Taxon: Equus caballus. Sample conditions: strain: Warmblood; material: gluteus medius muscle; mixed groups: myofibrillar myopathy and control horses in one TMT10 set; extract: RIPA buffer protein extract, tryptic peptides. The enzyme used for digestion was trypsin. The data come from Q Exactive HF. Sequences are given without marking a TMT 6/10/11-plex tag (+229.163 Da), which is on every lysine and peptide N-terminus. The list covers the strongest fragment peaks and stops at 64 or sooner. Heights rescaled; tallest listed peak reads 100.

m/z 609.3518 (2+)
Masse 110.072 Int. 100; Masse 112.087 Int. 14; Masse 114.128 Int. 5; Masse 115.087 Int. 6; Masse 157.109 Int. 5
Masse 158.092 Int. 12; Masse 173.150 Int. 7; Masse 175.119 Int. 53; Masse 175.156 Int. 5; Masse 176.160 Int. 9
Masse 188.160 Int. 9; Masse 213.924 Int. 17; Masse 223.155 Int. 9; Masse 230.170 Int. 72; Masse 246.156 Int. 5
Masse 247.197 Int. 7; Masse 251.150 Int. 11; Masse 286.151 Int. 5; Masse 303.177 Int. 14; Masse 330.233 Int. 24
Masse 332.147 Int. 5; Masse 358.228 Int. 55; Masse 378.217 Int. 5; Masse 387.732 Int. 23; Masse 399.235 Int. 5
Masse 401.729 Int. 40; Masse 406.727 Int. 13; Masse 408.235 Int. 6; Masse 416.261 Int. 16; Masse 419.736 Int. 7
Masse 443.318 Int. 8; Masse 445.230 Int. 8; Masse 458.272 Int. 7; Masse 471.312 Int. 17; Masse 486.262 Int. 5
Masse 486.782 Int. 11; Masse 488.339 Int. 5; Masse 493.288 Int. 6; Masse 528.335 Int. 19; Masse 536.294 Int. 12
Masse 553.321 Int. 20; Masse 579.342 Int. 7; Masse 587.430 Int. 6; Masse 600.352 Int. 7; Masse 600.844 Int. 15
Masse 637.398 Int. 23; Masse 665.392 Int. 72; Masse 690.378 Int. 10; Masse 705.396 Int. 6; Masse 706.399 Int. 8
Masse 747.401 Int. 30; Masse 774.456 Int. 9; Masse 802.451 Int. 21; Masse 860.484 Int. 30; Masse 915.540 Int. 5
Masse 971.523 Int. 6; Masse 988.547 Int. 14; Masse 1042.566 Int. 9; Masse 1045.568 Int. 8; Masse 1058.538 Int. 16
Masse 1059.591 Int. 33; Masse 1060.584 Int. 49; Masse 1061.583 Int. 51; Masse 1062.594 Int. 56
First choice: QLGHHIGAR
ID confidence: 50%
Could also be: QIGHHIGAR (50%)
The I/L forms fit the peaks equally well.
Peak annotations under the best match:
ion	m/z
imm. H	110.072
b(4)	665.392
intact tag	230.170
b(1)	358.228
y(1)	175.119
b(5)++	401.729
y(7)	747.401
y(8)	860.484
a(1)	330.233
a(4)	637.398
b(5)	802.451
y(5)	553.321
b(3)	528.335
b(2)	471.312
y(4)	416.261
prec-NH3++	600.844
y(3)	303.177
imm. R-NH3	112.087
y(1)-NH3	158.092
y(5)-NH3	536.294
int HI	251.150
b(7)++	486.782
y(6)	690.378
int HI-CO	223.155
a(5)	774.456
a(2)	443.318
int LGHH	445.230
prec-H2O++	600.352
b(6)++	458.272
y(1)-H2O	157.109
y(3)-NH3	286.151
y(4)-NH3	399.235
int GHH	332.147
y(2)	246.156
b(6)	915.540